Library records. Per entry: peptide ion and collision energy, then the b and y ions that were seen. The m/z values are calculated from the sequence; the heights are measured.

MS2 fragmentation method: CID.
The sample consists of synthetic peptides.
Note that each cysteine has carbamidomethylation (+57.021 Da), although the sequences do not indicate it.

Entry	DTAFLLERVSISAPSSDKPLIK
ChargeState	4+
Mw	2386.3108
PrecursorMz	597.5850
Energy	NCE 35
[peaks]
m/z=187.144 ab=0.02 ann=y3^2, m/z=200.148 ab=0.01 ann=y5^3, m/z=217.082 ab=0.07 ann=b2, m/z=260.197 ab=0.02 ann=y2, m/z=267.501 ab=0.01 ann=y7^3, m/z=288.119 ab=0.03 ann=b3, m/z=296.511 ab=0.01 ann=y8^3, m/z=299.718 ab=0.01 ann=y5^2, m/z=352.541 ab=0.02 ann=y10^3, m/z=357.231 ab=0.03 ann=y6^2
m/z=373.281 ab=0.02 ann=y3, m/z=381.552 ab=0.02 ann=y11^3, m/z=419.247 ab=0.04 ann=y12^3, m/z=435.187 ab=0.08 ann=b4, m/z=444.263 ab=0.03 ann=y8^2, m/z=448.257 ab=0.05 ann=y13^3, m/z=470.334 ab=0.08 ann=y4, m/z=473.753 ab=0.35 ann=b8^2, m/z=481.280 ab=0.04 ann=y14^3, m/z=492.790 ab=0.10 ann=y9^2
m/z=523.287 ab=0.16 ann=b9^2, m/z=528.308 ab=0.13 ann=y10^2, m/z=533.314 ab=0.18 ann=y15^3, m/z=548.271 ab=0.13 ann=b5, m/z=566.803 ab=0.10 ann=b10^2, m/z=571.824 ab=0.65 ann=y11^2, m/z=576.328 ab=0.43 ann=y16^3, m/z=623.346 ab=0.12 ann=b11^2, m/z=628.366 ab=0.37 ann=y12^2, m/z=651.717 ab=1.00 ann=y18^3
m/z=661.356 ab=0.11 ann=b6, m/z=671.882 ab=0.91 ann=y13^2, m/z=672.353 ab=0.91 ann=b19^3, m/z=702.380 ab=0.11 ann=b13^2, m/z=710.048 ab=0.06 ann=b20^3, m/z=721.417 ab=0.30 ann=y14^2, m/z=750.906 ab=0.02 ann=b14^2, m/z=790.398 ab=0.07 ann=b7, m/z=794.422 ab=0.05 ann=b15^2, m/z=799.467 ab=0.03 ann=y15^2
m/z=800.488 ab=0.04 ann=y7, m/z=887.520 ab=0.02 ann=y8, m/z=895.452 ab=0.02 ann=b17^2, m/z=920.531 ab=0.01 ann=y17^2, m/z=946.499 ab=0.04 ann=b8, m/z=959.499 ab=0.01 ann=b18^2, m/z=977.073 ab=0.01 ann=y18^2, m/z=984.572 ab=0.02 ann=y9, m/z=1045.568 ab=0.03 ann=b9, m/z=1050.607 ab=0.01 ann=y19^2
m/z=1055.609 ab=0.01 ann=y10, m/z=1064.568 ab=0.01 ann=b20^2, m/z=1086.125 ab=0.01 ann=y20^2, m/z=1121.110 ab=0.01 ann=b21^2, m/z=1132.600 ab=0.01 ann=b10, m/z=1136.649 ab=0.01 ann=y21^2, m/z=1142.642 ab=0.01 ann=y11, m/z=1245.684 ab=0.01 ann=b11, m/z=1255.726 ab=0.01 ann=y12
END

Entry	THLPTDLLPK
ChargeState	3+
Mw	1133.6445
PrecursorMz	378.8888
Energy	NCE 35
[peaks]
m/z=120.061 ab=0.07 ann=b2^2, m/z=147.113 ab=0.10 ann=y1, m/z=179.128 ab=0.06 ann=y3^2, m/z=225.129 ab=0.02 ann=b4^2, m/z=235.670 ab=0.30 ann=y4^2, m/z=239.114 ab=0.06 ann=b2, m/z=244.166 ab=0.89 ann=y2, m/z=275.653 ab=0.21 ann=b5^2, m/z=293.184 ab=0.25 ann=y5^2, m/z=333.166 ab=0.63 ann=b6^2
m/z=343.708 ab=0.05 ann=y6^2, m/z=352.198 ab=0.14 ann=b3, m/z=357.250 ab=1.00 ann=y3, m/z=389.708 ab=0.39 ann=b7^2, m/z=392.234 ab=0.02 ann=y7^2, m/z=446.250 ab=0.48 ann=b8^2, m/z=449.251 ab=0.05 ann=b4, m/z=470.334 ab=0.53 ann=y4, m/z=494.777 ab=0.13 ann=b9^2, m/z=517.306 ab=0.02 ann=y9^2
m/z=550.298 ab=0.14 ann=b5, m/z=585.361 ab=0.33 ann=y5, m/z=665.325 ab=0.19 ann=b6, m/z=686.408 ab=0.02 ann=y6, m/z=778.409 ab=0.07 ann=b7, m/z=783.461 ab=0.01 ann=y7, m/z=891.493 ab=0.01 ann=b8
END

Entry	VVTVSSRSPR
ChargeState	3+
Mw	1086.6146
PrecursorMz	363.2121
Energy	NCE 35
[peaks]
m/z=136.589 ab=0.01 ann=y2^2, m/z=175.119 ab=0.01 ann=y1, m/z=180.106 ab=0.01 ann=y3^2, m/z=199.144 ab=0.11 ann=b2, m/z=258.156 ab=0.01 ann=y4^2, m/z=272.172 ab=0.01 ann=y2, m/z=300.192 ab=0.01 ann=b3, m/z=301.672 ab=0.01 ann=y5^2, m/z=345.188 ab=0.02 ann=y6^2, m/z=359.204 ab=0.01 ann=y3
m/z=394.722 ab=0.02 ann=y7^2, m/z=399.260 ab=0.01 ann=b4, m/z=408.732 ab=0.01 ann=b8^2, m/z=445.246 ab=1.00 ann=y8^2, m/z=457.259 ab=0.01 ann=b9^2, m/z=486.292 ab=0.06 ann=b5, m/z=494.780 ab=0.04 ann=y9^2, m/z=573.324 ab=0.01 ann=b6, m/z=602.337 ab=0.01 ann=y5
END

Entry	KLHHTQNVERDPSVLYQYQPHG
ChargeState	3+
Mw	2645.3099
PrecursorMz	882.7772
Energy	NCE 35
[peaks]
m/z=301.140 ab=0.01 ann=y5^2, m/z=309.180 ab=0.01 ann=b5^2, m/z=310.151 ab=0.10 ann=y3, m/z=365.169 ab=0.01 ann=y6^2, m/z=373.209 ab=0.10 ann=b6^2, m/z=379.245 ab=0.04 ann=b3, m/z=430.230 ab=0.01 ann=b7^2, m/z=438.210 ab=0.02 ann=y4, m/z=446.701 ab=0.01 ann=y7^2, m/z=479.764 ab=0.01 ann=b8^2
m/z=503.243 ab=0.01 ann=y8^2, m/z=516.304 ab=0.04 ann=b4, m/z=544.286 ab=0.01 ann=b9^2, m/z=596.293 ab=0.02 ann=y10^2, m/z=601.273 ab=0.05 ann=y5, m/z=617.352 ab=0.01 ann=b5, m/z=622.336 ab=0.03 ann=b10^2, m/z=644.820 ab=0.03 ann=y11^2, m/z=679.850 ab=0.44 ann=b11^2, m/z=702.333 ab=0.04 ann=y12^2
m/z=728.376 ab=0.03 ann=b12^2, m/z=729.331 ab=0.05 ann=y6, m/z=745.410 ab=0.02 ann=b6, m/z=771.892 ab=0.06 ann=b13^2, m/z=780.384 ab=0.11 ann=y13^2, m/z=821.426 ab=0.14 ann=b14^2, m/z=844.905 ab=0.10 ann=y14^2, m/z=859.453 ab=0.04 ann=b7, m/z=877.968 ab=0.01 ann=b15^2, m/z=892.395 ab=0.07 ann=y7
m/z=894.439 ab=0.02 ann=y15^2, m/z=958.522 ab=0.01 ann=b8, m/z=959.500 ab=0.15 ann=b16^2, m/z=1005.479 ab=0.07 ann=y8, m/z=1015.490 ab=0.06 ann=y17^2, m/z=1023.529 ab=0.16 ann=b17^2, m/z=1066.014 ab=0.22 ann=y18^2, m/z=1087.564 ab=0.10 ann=b9, m/z=1105.061 ab=0.22 ann=b18^2, m/z=1134.543 ab=0.26 ann=y19^2
m/z=1169.090 ab=1.00 ann=b19^2, m/z=1191.579 ab=0.01 ann=y10, m/z=1243.665 ab=0.01 ann=b10, m/z=1259.615 ab=0.01 ann=y21^2, m/z=1288.632 ab=0.21 ann=y11, m/z=1358.692 ab=0.05 ann=b11, m/z=1403.659 ab=0.02 ann=y12, m/z=1455.745 ab=0.01 ann=b12, m/z=1542.777 ab=0.01 ann=b13, m/z=1559.760 ab=0.01 ann=y13
m/z=1641.846 ab=0.01 ann=b14, m/z=1688.803 ab=0.01 ann=y14, m/z=1917.993 ab=0.01 ann=b16
END

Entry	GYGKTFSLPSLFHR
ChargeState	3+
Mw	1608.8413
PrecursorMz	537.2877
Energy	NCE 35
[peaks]
m/z=156.593 ab=0.01 ann=y2^2, m/z=175.119 ab=0.03 ann=y1, m/z=203.608 ab=0.01 ann=b4^2, m/z=221.092 ab=0.04 ann=b2, m/z=230.127 ab=0.01 ann=y3^2, m/z=254.132 ab=0.01 ann=b5^2, m/z=278.114 ab=0.01 ann=b3, m/z=286.669 ab=0.01 ann=y4^2, m/z=312.178 ab=0.06 ann=y2, m/z=327.666 ab=0.01 ann=b6^2
m/z=330.185 ab=0.02 ann=y5^2, m/z=371.182 ab=0.02 ann=b7^2, m/z=378.711 ab=1.00 ann=y6^2, m/z=406.208 ab=0.04 ann=b4, m/z=427.724 ab=0.03 ann=b8^2, m/z=435.253 ab=0.05 ann=y7^2, m/z=459.246 ab=0.32 ann=y3, m/z=476.250 ab=0.04 ann=b9^2, m/z=507.256 ab=0.03 ann=b5, m/z=519.766 ab=0.05 ann=b10^2
m/z=552.303 ab=0.01 ann=y9^2, m/z=572.330 ab=0.17 ann=y4, m/z=576.308 ab=0.02 ann=b11^2, m/z=602.827 ab=0.08 ann=y10^2, m/z=649.843 ab=0.01 ann=b12^2, m/z=654.325 ab=0.03 ann=b6, m/z=659.362 ab=0.26 ann=y5, m/z=666.875 ab=0.02 ann=y11^2, m/z=695.385 ab=0.15 ann=y12^2, m/z=718.372 ab=0.05 ann=b13^2
m/z=741.357 ab=0.20 ann=b7, m/z=756.415 ab=0.59 ann=y6, m/z=776.917 ab=0.01 ann=y13^2, m/z=854.441 ab=0.57 ann=b8, m/z=869.499 ab=0.01 ann=y7, m/z=951.493 ab=0.01 ann=b9, m/z=956.531 ab=0.01 ann=y8, m/z=1038.526 ab=0.02 ann=b10, m/z=1103.600 ab=0.01 ann=y9, m/z=1151.609 ab=0.01 ann=b11
m/z=1204.647 ab=0.01 ann=y10, m/z=1298.678 ab=0.01 ann=b12
END

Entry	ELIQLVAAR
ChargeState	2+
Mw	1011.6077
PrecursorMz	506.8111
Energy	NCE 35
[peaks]
m/z=175.119 ab=0.07 ann=y1, m/z=208.634 ab=0.01 ann=y4^2, m/z=243.134 ab=0.14 ann=b2, m/z=246.156 ab=0.22 ann=y2, m/z=265.176 ab=0.01 ann=y5^2, m/z=317.193 ab=1.00 ann=y3, m/z=329.206 ab=0.09 ann=y6^2, m/z=356.218 ab=0.07 ann=b3, m/z=385.748 ab=0.27 ann=y7^2, m/z=416.262 ab=0.62 ann=y4
m/z=442.290 ab=0.01 ann=y8^2, m/z=484.277 ab=0.05 ann=b4, m/z=529.346 ab=0.47 ann=y5, m/z=597.361 ab=0.10 ann=b5, m/z=657.404 ab=0.43 ann=y6, m/z=696.429 ab=0.11 ann=b6, m/z=767.466 ab=0.06 ann=b7, m/z=770.488 ab=0.18 ann=y7, m/z=838.503 ab=0.03 ann=b8, m/z=883.572 ab=0.01 ann=y8
END

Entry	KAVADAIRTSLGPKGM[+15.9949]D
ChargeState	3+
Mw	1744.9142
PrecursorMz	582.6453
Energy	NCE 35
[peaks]
m/z=200.139 ab=0.01 ann=b2, m/z=243.140 ab=0.01 ann=b5^2, m/z=278.658 ab=0.01 ann=b6^2, m/z=281.080 ab=0.03 ann=y2, m/z=282.128 ab=0.02 ann=y5^2, m/z=299.208 ab=0.01 ann=b3, m/z=310.639 ab=0.01 ann=y6^2, m/z=335.200 ab=0.01 ann=b7^2, m/z=338.102 ab=0.02 ann=y3, m/z=367.181 ab=0.01 ann=y7^2
m/z=370.245 ab=0.01 ann=b4, m/z=413.251 ab=0.02 ann=b8^2, m/z=461.221 ab=0.01 ann=y9^2, m/z=463.775 ab=0.01 ann=b9^2, m/z=466.197 ab=0.01 ann=y4, m/z=485.272 ab=0.05 ann=b5, m/z=507.291 ab=0.04 ann=b10^2, m/z=539.271 ab=0.03 ann=y10^2, m/z=563.249 ab=0.05 ann=y5, m/z=563.833 ab=0.07 ann=b11^2
m/z=592.343 ab=0.02 ann=b12^2, m/z=595.814 ab=0.02 ann=y11^2, m/z=620.271 ab=0.07 ann=y6, m/z=631.332 ab=0.26 ann=y12^2, m/z=640.870 ab=0.01 ann=b13^2, m/z=669.393 ab=0.02 ann=b7, m/z=688.846 ab=0.08 ann=y13^2, m/z=704.917 ab=0.10 ann=b14^2, m/z=724.364 ab=0.32 ann=y14^2, m/z=733.355 ab=0.06 ann=y7
m/z=733.428 ab=0.06 ann=b15^2, m/z=773.898 ab=0.64 ann=y15^2, m/z=806.946 ab=0.01 ann=b16^2, m/z=809.417 ab=1.00 ann=y16^2, m/z=820.387 ab=0.01 ann=y8, m/z=825.494 ab=0.01 ann=b8, m/z=921.435 ab=0.02 ann=y9, m/z=926.542 ab=0.01 ann=b9, m/z=1013.574 ab=0.01 ann=b10, m/z=1077.536 ab=0.01 ann=y10
m/z=1126.658 ab=0.01 ann=b11, m/z=1183.679 ab=0.01 ann=b12, m/z=1190.620 ab=0.01 ann=y11, m/z=1261.657 ab=0.01 ann=y12, m/z=1280.732 ab=0.01 ann=b13, m/z=1447.721 ab=0.01 ann=y14
END

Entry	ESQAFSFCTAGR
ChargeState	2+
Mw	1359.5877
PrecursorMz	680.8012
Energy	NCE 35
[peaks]
m/z=217.082 ab=0.01 ann=b2, m/z=232.140 ab=0.08 ann=y2, m/z=303.178 ab=0.12 ann=y3, m/z=345.140 ab=0.03 ann=b3, m/z=356.166 ab=0.01 ann=y6^2, m/z=404.225 ab=0.22 ann=y4, m/z=416.178 ab=0.09 ann=b4, m/z=473.216 ab=0.01 ann=y8^2, m/z=508.735 ab=0.02 ann=y9^2, m/z=563.246 ab=0.19 ann=b5
m/z=564.256 ab=0.36 ann=y5, m/z=572.764 ab=0.16 ann=y10^2, m/z=616.280 ab=0.03 ann=y11^2, m/z=650.278 ab=0.08 ann=b6, m/z=711.324 ab=0.31 ann=y6, m/z=797.346 ab=0.05 ann=b7, m/z=798.356 ab=1.00 ann=y7, m/z=945.425 ab=0.46 ann=y8, m/z=957.377 ab=0.07 ann=b8, m/z=1016.462 ab=0.23 ann=y9
m/z=1058.425 ab=0.05 ann=b9, m/z=1129.462 ab=0.05 ann=b10, m/z=1144.520 ab=0.01 ann=y10, m/z=1186.483 ab=0.03 ann=b11, m/z=1231.552 ab=0.01 ann=y11
END